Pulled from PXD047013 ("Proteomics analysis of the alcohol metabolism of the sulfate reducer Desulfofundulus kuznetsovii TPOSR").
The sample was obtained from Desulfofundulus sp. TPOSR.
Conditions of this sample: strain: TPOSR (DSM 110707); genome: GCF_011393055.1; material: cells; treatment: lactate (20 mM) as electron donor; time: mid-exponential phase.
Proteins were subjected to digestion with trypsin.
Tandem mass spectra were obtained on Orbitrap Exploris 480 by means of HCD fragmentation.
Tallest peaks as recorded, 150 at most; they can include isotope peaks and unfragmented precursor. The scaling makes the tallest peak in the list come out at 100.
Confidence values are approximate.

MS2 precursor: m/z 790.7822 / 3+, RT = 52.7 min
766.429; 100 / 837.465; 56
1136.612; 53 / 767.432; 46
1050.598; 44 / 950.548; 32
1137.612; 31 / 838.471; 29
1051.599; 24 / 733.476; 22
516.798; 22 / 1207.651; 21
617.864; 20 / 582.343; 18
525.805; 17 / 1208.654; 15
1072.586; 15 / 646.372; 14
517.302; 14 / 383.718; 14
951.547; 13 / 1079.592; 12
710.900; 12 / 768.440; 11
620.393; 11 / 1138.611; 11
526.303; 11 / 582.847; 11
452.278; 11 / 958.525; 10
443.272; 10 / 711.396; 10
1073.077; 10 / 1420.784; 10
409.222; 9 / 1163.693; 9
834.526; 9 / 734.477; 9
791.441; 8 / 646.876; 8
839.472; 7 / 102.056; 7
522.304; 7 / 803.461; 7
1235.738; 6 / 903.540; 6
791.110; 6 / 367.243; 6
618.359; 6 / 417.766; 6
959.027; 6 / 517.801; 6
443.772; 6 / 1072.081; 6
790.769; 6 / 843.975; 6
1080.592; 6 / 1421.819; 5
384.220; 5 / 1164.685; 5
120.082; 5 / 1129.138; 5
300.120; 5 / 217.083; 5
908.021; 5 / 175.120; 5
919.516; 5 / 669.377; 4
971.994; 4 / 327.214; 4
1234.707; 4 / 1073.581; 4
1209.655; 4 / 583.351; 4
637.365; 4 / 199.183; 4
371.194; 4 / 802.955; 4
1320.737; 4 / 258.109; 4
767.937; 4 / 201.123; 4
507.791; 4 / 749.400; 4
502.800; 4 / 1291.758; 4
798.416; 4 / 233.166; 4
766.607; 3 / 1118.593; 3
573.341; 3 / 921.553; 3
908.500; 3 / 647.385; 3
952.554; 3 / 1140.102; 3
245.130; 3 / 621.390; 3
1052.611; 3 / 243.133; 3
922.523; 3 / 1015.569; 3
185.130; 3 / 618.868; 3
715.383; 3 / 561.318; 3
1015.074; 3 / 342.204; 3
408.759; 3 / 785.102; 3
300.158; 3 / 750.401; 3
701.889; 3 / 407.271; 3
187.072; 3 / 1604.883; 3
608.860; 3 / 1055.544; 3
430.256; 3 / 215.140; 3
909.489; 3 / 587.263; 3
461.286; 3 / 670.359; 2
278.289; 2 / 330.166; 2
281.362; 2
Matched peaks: 175.12 -> y1 +R; 409.22 -> y3 +SF; 522.30 -> y4 +L; 669.38 -> y5 +F; 766.43 -> y6 +P; 383.72 -> y6^2; 837.47 -> y7 +A; 950.55 -> y8 +L; 1079.59 -> y9 +E; 1136.61 -> y10 +G; 1207.65 -> y11 +A; 1320.74 -> y12 +L; 327.21 -> b3 +GIR; 620.39 -> b6 +PPV; 733.48 -> b7 +I; 367.24 -> b7^2; 834.53 -> b8 +T; 417.77 -> b8^2; 921.55 -> b9 +S; 461.29 -> b9^2; 1050.60 -> b10 +E; 525.81 -> b10^2; 1163.69 -> b11 +L; 582.34 -> b11^2; 1234.71 -> b12 +A; 617.86 -> b12^2; 1291.76 -> b13 +G; 646.37 -> b13^2; 1420.78 -> b14 +E; 710.90 -> b14^2; 1604.88 -> b16 +LA; 802.96 -> b16^2; 749.40 -> y6-NH3; 1118.59 -> y10-H2O; 408.76 -> b8-H2O^2; 903.54 -> b9-H2O; 452.28 -> b9-H2O^2; 516.80 -> b10-H2O^2; 573.34 -> b11-H2O^2; 608.86 -> b12-H2O^2; 637.37 -> b13-H2O^2; 701.89 -> b14-H2O^2; 785.10 -> precursor-NH3^3; 185.13 -> int(LA); 187.07 -> int(GE); 201.12 -> int(LS); 215.14 -> int(IT); 217.08 -> int(SE); 243.13 -> int(EL); 245.13 -> int(PF); 258.11 -> int(AGE); 300.16 -> int(GEL); 330.17 -> int(SEL); 371.19 -> int(ELAG); 102.06 -> Imm-E; 120.08 -> Imm-F; 384.22 -> y6^2 iso1; 517.30 -> b10-H2O^2 iso1; 517.80 -> b10-H2O^2 iso2; 526.30 -> b10^2 iso1; 582.85 -> b11^2 iso1; 583.35 -> b11^2 iso2; 646.88 -> b13^2 iso1; 711.40 -> b14^2 iso1; 734.48 -> b7 iso1; 750.40 -> y6-NH3 iso1; 767.43 -> y6 iso1; 768.44 -> y6 iso2; 803.46 -> b16^2 iso1; 838.47 -> y7 iso1; 839.47 -> y7 iso2; 951.55 -> y8 iso1; 952.55 -> y8 iso2; 1051.60 -> b10 iso1; 1052.61 -> b10 iso2; 1080.59 -> y9 iso1; 1137.61 -> y10 iso1; 1138.61 -> y10 iso2; 1208.65 -> y11 iso1; 1209.66 -> y11 iso2
Sequence: GIRPPVITSELAGELAPFLSFR (firm)
Formula: C110H176N28O30
Theoretical neutral mass: 2369.3107 Da
Precursor mass error: +5.9 ppm
Cleavages seen: 16 of 21
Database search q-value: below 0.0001
Stretches of unproven order: G1-R3, P4-V6, S20-F21